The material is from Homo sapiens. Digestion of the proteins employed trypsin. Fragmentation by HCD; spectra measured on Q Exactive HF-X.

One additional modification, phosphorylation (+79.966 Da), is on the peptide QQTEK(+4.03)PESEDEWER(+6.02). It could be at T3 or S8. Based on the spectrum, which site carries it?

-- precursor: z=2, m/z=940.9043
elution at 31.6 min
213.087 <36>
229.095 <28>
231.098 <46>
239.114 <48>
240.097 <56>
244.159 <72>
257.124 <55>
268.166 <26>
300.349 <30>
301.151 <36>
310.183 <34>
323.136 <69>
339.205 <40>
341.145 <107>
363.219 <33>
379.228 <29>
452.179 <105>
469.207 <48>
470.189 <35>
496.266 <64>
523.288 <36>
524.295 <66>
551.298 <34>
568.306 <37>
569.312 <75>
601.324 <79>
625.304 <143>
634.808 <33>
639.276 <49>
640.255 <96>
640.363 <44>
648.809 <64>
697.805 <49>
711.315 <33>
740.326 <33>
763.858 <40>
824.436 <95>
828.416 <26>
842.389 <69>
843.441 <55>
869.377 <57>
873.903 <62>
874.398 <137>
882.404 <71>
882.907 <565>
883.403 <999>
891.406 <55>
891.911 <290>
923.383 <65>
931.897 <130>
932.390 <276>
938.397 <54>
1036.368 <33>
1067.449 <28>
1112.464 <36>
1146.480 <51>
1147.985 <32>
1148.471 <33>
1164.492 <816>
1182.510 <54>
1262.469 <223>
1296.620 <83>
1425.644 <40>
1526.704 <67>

Localized to S8: QQTEK(+4.03)PES(+79.97)EDEWER(+6.02). When tested against y10^2 at 697.805, y7 at 1036.368 and y9 at 1262.469, the placement at S8 holds and the placement at T3 does not.

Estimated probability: 99%
Fragment matches: 213.09 int(TE-18) | 231.10 int(TE) | 239.11 b2-18 | 240.10 b2-17 | 257.12 b2 | 310.18 y2 | 341.15 b3-17 | 363.22 int(TEK(+4.03)) | 469.21 b4-18 | 470.19 b4-17 | 496.27 y3 | 601.32 b5-18 | 625.30 y4 | 648.81 y10-98^2 | 697.81 y10^2 | 740.33 y5 | 763.86 y12-98^2 | 828.42 b7-17 | 869.38 y6 | 891.91 prec-98^2 | 931.90 prec-18^2 | 932.39 prec-17^2 | 938.40 y7-98 | 1036.37 y7 | 1067.45 y8-98 | 1164.49 y9-98 | 1262.47 y9 | 1296.62 y10-98 | 1425.64 y11-98 | 1526.70 y12-98